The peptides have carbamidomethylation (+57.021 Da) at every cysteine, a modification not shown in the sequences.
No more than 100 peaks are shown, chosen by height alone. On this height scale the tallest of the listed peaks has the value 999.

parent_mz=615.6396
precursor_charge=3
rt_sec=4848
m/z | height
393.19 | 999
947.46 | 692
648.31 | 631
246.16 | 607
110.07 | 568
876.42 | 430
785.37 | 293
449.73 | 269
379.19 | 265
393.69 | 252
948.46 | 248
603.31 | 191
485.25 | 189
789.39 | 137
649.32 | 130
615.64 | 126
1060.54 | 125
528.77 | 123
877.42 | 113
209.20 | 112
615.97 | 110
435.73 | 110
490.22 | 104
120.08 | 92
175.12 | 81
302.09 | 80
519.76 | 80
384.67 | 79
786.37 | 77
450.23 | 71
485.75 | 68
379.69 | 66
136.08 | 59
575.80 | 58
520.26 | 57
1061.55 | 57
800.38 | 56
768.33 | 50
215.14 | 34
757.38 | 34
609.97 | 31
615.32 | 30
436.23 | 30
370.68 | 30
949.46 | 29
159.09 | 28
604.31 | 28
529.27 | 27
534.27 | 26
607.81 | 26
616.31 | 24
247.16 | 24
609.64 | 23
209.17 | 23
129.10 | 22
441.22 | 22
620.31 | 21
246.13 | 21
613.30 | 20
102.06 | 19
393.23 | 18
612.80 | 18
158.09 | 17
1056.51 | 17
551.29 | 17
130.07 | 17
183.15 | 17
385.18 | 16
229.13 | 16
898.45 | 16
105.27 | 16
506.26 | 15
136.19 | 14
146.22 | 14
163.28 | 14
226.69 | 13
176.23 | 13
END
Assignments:
175.12 y1 +R
246.16 y2 +A
490.22 y4 +ED
603.31 y5 +L
789.39 y6 +W
876.42 y7 +S
947.46 y8 +A
1060.54 y9 +L
534.27 b4
648.31 b5 +N
785.37 b6 +H
393.19 b6^2+
898.45 b7 +L
449.73 b7^2+
485.25 b8^2+ +A
528.77 b9^2+ +S
800.38 b13^2+
158.09 y1-NH3
229.13 y2-NH3
768.33 b6-NH3
384.67 b6-NH3^2+
441.22 b7-NH3^2+
519.76 b9-H2O^2+
612.80 b10-H2O^2+
620.31 a5
757.38 a6
609.64 precursor-H2O^3+
609.97 precursor-NH3^3+
615.64 precursor^3+
436.23 int. NHLA
102.06 imm E
110.07 imm H
120.08 imm F
159.09 imm W
247.16 y2 M+1
385.18 b6-NH3^2+ M+1
393.69 b6^2+ M+1
450.23 b7^2+ M+1
485.75 b8^2+ M+1
520.26 b9-H2O^2+ M+1
529.27 b9^2+ M+1
604.31 y5 M+1
613.30 b10-H2O^2+ M+1
615.97 precursor^3+ M+1
616.31 precursor^3+ M+2
649.32 b5 M+1
786.37 b6 M+1
877.42 y7 M+1
948.46 y8 M+1
949.46 y8 M+2
1061.55 y9 M+1
Interpretation: RETFNHLASWLEDAR (0.99)
Molecular formula: C81H121N25O25 | Theoretical neutral mass: 1843.8965 Da | Intensity explained: 87%

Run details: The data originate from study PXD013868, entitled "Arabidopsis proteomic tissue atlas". The sample was obtained from Arabidopsis thaliana. The digesting enzyme was trypsin. Instrument: Q Exactive HF, HCD.